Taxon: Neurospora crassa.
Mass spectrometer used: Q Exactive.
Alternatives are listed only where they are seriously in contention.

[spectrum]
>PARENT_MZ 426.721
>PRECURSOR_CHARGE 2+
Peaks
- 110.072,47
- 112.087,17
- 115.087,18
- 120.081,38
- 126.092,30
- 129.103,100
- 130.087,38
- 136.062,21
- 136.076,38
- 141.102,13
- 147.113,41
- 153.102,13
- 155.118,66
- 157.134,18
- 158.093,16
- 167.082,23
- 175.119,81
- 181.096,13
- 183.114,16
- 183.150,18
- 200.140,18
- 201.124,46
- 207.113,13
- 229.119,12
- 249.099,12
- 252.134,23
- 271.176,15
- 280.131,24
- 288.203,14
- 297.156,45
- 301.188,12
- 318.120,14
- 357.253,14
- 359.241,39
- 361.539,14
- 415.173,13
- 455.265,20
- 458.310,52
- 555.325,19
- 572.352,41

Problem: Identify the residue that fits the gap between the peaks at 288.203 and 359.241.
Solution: The observed gap, 71.038, agrees with the residue mass of alanine (A), 71.037.

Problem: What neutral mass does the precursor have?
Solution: From (m/z − 1.00728) × 2 we get 851.427 Da.

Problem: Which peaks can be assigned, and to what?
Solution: 175.12 -> y1; 288.20 -> y2; 359.24 -> y3; 458.31 -> y4; 572.35 -> y5; 158.09 -> y1-17; 271.18 -> y2-17; 555.33 -> y5-17; 183.11 -> b2-98; 297.16 -> b3-98; 112.09 -> imm. R-17

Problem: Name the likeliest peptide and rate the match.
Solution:
1) IS[Phospho]NVALR (99%)

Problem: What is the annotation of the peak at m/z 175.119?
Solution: m/z 175.119, ion y1, the last residue (R), charge 1+.

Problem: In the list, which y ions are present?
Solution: y1, y2, y3, y4 and y5.